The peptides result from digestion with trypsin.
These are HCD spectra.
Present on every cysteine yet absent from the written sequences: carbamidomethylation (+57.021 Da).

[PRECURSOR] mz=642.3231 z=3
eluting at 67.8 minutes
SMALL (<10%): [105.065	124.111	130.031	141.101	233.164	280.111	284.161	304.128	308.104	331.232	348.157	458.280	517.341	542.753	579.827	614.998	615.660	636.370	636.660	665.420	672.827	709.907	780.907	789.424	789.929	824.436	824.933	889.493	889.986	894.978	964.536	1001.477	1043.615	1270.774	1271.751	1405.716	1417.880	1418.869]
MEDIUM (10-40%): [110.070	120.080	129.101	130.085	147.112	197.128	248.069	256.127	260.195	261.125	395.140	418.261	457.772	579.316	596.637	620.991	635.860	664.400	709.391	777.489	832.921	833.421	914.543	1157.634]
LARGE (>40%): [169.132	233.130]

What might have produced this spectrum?
M(ox)LSCFLNEHLFVSALK
Assignment confidence: firm, 99%
Alternatives: n/a

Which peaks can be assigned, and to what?
147.112 y(1), 260.195 y(2), 331.232 y(3), 418.261 y(4), 664.400 y(6), 777.489 y(7), 914.543 y(8), 457.772 y(8)++, 1157.634 y(10), 579.316 y(10)++, 635.860 y(11)++, 709.391 y(12)++, 832.921 y(14)++, 261.125 b(2), 348.157 b(3), 129.101 y(1)-H2O, 130.085 y(1)-NH3, 197.128 b(2)-CH4SO, 284.161 b(3)-CH4SO, 233.130 a(2), 620.991 precursor-CH4SO+++, 248.069 internal SC, 280.111 internal CF-CO, 308.104 internal CF, 395.140 internal SCF, 110.070 immonium H, 120.080 immonium F, 833.421 y(14)++ iso1

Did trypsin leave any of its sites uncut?
It has none.

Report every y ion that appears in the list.
y1, y2, y3, y4, y6, y7, y8, y10, y11, y12 and y14.

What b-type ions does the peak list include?
b2 and b3.

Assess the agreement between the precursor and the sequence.
With a calculated m/z of 642.3268, the error comes to -5.8 ppm.